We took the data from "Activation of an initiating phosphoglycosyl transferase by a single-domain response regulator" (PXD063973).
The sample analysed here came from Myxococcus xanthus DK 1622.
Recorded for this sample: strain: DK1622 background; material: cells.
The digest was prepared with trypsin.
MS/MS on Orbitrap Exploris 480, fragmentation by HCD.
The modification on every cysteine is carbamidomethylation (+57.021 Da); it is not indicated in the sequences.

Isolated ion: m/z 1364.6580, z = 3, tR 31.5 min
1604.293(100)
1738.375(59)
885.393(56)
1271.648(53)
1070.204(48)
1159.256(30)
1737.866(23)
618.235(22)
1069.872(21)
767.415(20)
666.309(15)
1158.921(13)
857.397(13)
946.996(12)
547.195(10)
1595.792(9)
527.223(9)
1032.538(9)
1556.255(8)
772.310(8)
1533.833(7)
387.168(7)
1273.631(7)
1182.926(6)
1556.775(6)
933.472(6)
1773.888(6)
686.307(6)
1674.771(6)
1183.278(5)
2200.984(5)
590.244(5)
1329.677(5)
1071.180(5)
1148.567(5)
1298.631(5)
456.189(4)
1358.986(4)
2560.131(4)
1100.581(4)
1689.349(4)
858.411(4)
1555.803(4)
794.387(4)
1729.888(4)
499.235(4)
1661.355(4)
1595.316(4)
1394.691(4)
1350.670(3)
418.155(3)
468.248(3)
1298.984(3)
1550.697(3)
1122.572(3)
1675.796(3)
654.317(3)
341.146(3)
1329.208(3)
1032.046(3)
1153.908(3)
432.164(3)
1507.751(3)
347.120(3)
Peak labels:
1122.572	y9
1533.833	y13
767.415	y13^2+
946.996	y16^2+ +PFD
1032.046	y18^2+ +GL
1100.581	y19^2+ +H
1271.648	y22^2+ +PNM
1604.293	y28^2+
1689.349	y30^2+ +GI
1737.866	y31^2+ +P
387.168	b3 +AEW
547.195	b4 +C
618.235	b5 +A
772.310	b7 +PG
885.393	b8 +I
1550.697	b14
1595.792	y28-NH3^2+
590.244	a5
857.397	a8
1358.986	parent-NH3^3+
347.120	int. WC
418.155	int. WCA
666.309	int. PPNLED
1738.375	y31^2+ 13C
Proposed peptide: AEWCAPGIPPNLEDPNMHGLPFDAALRPHQSEQLQR [90%]
Modifications: only the fixed ones
Chemical formula: C179H271N53O54S2
Monoisotopic mass: 4090.9530 Da
Explained intensity: 61%
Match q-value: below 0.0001
Neutral mass: 4090.952 Da
Residues the ladder does not order: A1-W3, P9-D14, P15-M17, G19-L20, P21-D23, A24-R27, P28-R36